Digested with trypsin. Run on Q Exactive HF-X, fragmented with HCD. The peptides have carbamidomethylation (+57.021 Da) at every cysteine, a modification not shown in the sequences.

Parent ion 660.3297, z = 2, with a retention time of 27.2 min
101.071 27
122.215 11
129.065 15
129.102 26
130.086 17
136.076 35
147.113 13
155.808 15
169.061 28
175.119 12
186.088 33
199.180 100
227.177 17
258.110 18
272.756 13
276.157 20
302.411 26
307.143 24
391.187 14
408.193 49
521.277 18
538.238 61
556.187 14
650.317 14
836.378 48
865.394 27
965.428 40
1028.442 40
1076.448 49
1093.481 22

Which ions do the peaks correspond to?
147.113 = y1 | 307.143 = y2 | 408.193 = y3 | 521.277 = y4 | 650.317 = y5 | 836.378 = y7 | 965.428 = y8 | 1093.481 = y9 | 227.177 = b2 | 129.102 = y1-18 | 130.086 = y1-17 | 1076.448 = y9-17 | 538.238 = y9-18^2 | 199.180 = a2 | 258.110 = QE internal | 101.071 = Q immonium

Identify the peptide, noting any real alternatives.
LIQEGEEITCK - confident

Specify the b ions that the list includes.
b2.